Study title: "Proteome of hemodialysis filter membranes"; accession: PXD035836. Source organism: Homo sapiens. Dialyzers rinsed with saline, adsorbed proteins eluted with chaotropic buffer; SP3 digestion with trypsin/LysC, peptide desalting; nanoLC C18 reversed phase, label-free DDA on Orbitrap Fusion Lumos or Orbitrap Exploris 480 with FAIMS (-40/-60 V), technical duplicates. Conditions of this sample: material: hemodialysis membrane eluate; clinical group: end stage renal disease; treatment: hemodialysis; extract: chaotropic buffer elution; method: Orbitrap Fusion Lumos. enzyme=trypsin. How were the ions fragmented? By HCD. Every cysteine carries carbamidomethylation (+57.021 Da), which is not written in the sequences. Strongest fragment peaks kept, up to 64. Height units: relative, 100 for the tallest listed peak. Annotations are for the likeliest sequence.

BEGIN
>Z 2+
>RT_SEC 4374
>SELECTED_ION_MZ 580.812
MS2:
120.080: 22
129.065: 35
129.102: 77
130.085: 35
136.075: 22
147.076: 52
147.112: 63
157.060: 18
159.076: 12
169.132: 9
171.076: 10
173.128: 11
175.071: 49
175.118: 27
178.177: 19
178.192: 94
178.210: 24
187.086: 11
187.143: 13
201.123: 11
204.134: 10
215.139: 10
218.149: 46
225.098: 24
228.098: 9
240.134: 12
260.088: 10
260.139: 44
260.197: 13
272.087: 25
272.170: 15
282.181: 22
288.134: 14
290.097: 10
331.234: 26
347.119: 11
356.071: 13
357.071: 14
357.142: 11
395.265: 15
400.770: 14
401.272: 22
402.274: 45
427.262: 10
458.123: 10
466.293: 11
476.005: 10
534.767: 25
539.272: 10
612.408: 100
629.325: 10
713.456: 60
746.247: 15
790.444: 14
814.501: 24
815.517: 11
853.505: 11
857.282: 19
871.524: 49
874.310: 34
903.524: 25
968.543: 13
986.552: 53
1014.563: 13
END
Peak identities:
147.112  y1
218.149  y2
331.234  y3
402.274  y4
612.408  y6
713.456  y7
814.501  y8
871.524  y9
986.552  y10
175.071  b2
290.097  b3
347.119  b4
129.102  y1-H2O
130.085  y1-NH3
201.123  y2-NH3
853.505  y9-H2O
427.262  y9-H2O++
968.543  y10-H2O
157.060  b2-H2O
272.087  b3-H2O
147.076  a2
159.076  int. GT
260.088  int. SDG
282.181  int. PLA
395.265  int. PLAI
Candidates, best first:
1. SSDGTTPLAIAK (prob. 99%)
Bonds covered: 9 of 11
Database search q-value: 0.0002
Protein's organism: Homo sapiens
Neutral mass: 1159.609 Da